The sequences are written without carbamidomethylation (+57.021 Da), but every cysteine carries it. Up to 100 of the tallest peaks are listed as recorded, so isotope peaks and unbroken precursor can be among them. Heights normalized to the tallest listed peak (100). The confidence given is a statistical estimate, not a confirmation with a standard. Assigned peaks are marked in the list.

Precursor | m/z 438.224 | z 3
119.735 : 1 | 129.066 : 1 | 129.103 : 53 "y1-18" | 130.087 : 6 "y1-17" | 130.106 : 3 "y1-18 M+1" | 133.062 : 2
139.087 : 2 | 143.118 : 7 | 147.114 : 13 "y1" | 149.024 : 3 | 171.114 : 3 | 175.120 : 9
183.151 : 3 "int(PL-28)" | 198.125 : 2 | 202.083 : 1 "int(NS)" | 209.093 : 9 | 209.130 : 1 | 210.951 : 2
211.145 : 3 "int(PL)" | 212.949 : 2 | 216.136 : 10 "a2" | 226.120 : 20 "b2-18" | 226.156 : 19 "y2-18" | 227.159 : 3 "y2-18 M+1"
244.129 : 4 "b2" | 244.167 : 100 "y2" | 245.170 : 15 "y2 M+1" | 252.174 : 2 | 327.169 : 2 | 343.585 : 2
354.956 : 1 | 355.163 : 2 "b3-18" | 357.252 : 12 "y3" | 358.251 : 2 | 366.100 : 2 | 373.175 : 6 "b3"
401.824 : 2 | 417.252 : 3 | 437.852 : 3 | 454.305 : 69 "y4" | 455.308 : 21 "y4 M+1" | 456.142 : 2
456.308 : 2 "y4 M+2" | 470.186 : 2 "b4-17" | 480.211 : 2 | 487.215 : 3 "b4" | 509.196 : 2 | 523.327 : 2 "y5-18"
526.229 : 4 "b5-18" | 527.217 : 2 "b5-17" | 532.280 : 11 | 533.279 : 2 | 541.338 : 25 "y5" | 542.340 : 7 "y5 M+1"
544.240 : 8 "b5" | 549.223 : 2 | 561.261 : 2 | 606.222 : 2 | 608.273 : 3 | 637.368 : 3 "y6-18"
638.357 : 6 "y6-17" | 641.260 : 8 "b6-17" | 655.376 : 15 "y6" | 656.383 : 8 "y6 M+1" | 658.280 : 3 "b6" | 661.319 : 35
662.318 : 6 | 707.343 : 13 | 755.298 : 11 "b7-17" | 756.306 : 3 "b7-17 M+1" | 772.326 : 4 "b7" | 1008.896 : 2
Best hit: DKENGNNSPLPK
Posterior probability: 0.99
Chemical formula: C54H89N17O21; Intensity explained: 77%; Protein's organism: Homo sapiens; Observed mass: 1311.650 Da

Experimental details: The analysed material came from Homo sapiens. Protein cleavage by trypsin. Fragmentation was done with HCD.